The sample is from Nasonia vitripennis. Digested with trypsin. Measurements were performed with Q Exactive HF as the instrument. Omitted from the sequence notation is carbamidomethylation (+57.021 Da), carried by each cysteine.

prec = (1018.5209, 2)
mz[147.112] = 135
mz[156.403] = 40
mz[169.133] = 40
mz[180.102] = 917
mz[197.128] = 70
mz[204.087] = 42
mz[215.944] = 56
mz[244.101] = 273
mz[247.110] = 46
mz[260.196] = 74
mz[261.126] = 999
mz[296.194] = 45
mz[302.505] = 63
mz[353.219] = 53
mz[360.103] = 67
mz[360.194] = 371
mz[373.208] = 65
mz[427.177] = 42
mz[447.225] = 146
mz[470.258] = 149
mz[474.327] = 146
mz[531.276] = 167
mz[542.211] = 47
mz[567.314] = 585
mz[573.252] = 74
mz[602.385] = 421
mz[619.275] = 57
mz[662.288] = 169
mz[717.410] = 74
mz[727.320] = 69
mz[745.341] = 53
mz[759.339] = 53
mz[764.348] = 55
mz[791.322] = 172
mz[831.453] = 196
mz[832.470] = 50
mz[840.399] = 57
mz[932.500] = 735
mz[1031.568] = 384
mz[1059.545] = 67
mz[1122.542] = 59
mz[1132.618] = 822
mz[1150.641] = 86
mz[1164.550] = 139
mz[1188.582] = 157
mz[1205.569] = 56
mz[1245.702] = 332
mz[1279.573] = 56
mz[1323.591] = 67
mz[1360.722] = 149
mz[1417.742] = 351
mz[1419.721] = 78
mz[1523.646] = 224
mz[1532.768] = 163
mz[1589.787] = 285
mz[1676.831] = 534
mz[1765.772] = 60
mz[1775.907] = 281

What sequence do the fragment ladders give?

Precursor at m/z 1018.5209 and 2+, hence neutral mass 2035.027 Da.

y ladder from the C-terminus, baseline water + proton = 19.018:
y1 147.112: +128.094 = K
y2 260.196: +113.084 = L/I
y4 474.327: +214.131 = a gap, perhaps L/I + T
y? 602.385: +128.058 = a gap, perhaps Q, or A + G
y? 717.410: +115.025 = D
y? 831.453: +114.043 = N
y? 932.500: +101.047 = T
y? 1031.568: +99.068 = V
y? 1132.618: +101.050 = T
y? 1245.702: +113.084 = L/I
y? 1360.722: +115.020 = D
y? 1417.742: +57.020 = G
y? 1532.768: +115.026 = D
y? 1589.787: +57.019 = G
y? 1676.831: +87.044 = S
y? 1775.907: +99.076 = V
How far from the last y ion to MH+? 260.13 = a gap, perhaps L/I + M(+15.99), or P + Y

Start at 1.007 (a proton) and follow the b series from the N-terminus:
b2 261.126: +260.119 = a gap, perhaps L/I + M(+15.99), or P + Y
b3 360.194: +99.068 = V
b4 447.225: +87.031 = S
b6 619.275: +172.050 = a gap, perhaps D + G
b8 791.322: +172.047 = a gap, perhaps D + G
b? 1205.569: +414.247 = a gap of unknown composition

These steps get as far as <260.119>VSGDGDLTVTND<128.058><214.131>LK, leaving the gaps open. I and L are not distinguished.

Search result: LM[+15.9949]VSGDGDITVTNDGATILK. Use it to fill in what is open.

Gap 260.119 -> LM[+15.9949] (260.119)
Gap 128.058 -> GA (128.059)
Gap 214.131 -> TI (214.132)
Peptide mass: 2035.014 Da (calculated).

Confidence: probable, 90%
Peak annotations:
147.112 → y1
197.128 → b2-CH4SO
247.110 → internal M[+15.9949]V
260.196 → y2
261.126 → b2
296.194 → b3-CH4SO
360.194 → b3
447.225 → b4
474.327 → y4
602.385 → y6
619.275 → b6
717.410 → y7
727.320 → b8-CH4SO
791.322 → b8
831.453 → y8
932.500 → y9
1031.568 → y10
1132.618 → y11
1205.569 → b12
1245.702 → y12
1360.722 → y13
1417.742 → y14
1532.768 → y15
1589.787 → y16
1676.831 → y17
1775.907 → y18